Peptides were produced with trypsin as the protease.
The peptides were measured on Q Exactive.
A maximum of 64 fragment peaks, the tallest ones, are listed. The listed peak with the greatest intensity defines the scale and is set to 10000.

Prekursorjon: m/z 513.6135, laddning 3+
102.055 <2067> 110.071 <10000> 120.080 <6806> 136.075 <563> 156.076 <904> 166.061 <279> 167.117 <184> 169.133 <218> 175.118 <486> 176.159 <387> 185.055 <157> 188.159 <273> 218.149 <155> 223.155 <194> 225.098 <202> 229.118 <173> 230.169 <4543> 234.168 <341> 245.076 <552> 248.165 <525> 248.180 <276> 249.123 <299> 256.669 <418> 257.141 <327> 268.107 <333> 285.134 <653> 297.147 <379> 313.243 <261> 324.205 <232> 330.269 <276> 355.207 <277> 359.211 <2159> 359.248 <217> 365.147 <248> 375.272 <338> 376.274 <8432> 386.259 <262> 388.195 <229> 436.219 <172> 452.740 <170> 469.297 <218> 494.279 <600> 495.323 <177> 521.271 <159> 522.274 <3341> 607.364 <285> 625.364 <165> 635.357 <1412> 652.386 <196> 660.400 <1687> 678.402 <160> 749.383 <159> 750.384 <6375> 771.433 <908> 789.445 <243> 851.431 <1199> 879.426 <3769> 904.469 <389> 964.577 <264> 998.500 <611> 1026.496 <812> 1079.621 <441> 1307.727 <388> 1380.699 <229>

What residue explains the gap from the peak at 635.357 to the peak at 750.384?
The spacing of 115.027 matches asparagine (N) with deamidation, whose residue mass is 115.027.

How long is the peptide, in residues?
It has 8 residues.

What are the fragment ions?
imm E = 102.055 | imm H = 110.071 | imm F = 120.080 | imm Y = 136.075 | internal IN[+0.9840] = 229.118 | whole tag = 230.169 | internal N[+0.9840]E = 245.076 | internal FH = 285.134 | b1 = 359.211 | y1-17 = 359.248 | y1 = 376.274 | y5^2+ = 452.740 | a2 = 494.279 | y2-18 = 495.323 | b2 = 522.274 | a3 = 607.364 | b3 = 635.357 | y3 = 660.400 | b4 = 750.384 | y4-18 = 771.433 | y4 = 789.445 | a5 = 851.431 | b5 = 879.426 | y5 = 904.469 | a6 = 998.500 | b6 = 1026.496

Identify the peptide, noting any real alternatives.
[+229.1629]-EYIN[+0.9840]EFHK[+229.1629]
Probability: 0.99

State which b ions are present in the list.
b1, b2, b3, b4, b5 and b6.